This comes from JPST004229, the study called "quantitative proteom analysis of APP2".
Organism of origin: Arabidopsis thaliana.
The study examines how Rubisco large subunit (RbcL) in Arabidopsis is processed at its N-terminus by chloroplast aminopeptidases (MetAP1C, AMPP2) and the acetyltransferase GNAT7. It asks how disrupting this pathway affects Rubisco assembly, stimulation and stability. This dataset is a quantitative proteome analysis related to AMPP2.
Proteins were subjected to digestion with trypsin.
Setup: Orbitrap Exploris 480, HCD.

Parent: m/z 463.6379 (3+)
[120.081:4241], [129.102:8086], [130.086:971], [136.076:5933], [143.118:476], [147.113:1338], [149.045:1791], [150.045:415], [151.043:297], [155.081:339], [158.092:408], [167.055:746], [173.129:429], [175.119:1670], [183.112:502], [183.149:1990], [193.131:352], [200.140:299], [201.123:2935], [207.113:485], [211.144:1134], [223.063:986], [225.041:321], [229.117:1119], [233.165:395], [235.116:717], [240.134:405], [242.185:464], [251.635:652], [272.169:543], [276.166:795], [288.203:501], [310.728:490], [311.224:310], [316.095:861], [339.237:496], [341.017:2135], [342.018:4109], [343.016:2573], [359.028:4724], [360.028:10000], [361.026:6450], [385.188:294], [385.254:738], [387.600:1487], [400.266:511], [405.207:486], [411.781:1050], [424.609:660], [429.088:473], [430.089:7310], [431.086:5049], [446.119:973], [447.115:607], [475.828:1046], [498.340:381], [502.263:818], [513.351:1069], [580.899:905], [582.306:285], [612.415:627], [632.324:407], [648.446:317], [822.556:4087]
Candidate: VEPLKPLVIKPR
Confidence in the match: 99%
Mods: none; Formula: C66H117N17O15; Calculated mass: 1387.8915 Da; Mass error: +0.3 ppm; Share of listed intensity explained: 17%; Bond coverage: 8 of 11; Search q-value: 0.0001; Stretches of unproven order: V1-E2, P3-L4, P6-L7
Annotated peaks: y1-NH3 158.092 | y1 175.119 | a2 201.123 | b2 229.117 | y2 272.169 | y10^3+ 387.600 | y3 400.266 | y7^2+ 411.781 | y8^2+ 475.828 | y4 513.351 | y10^2+ 580.899 | y5 612.415 | y7 822.556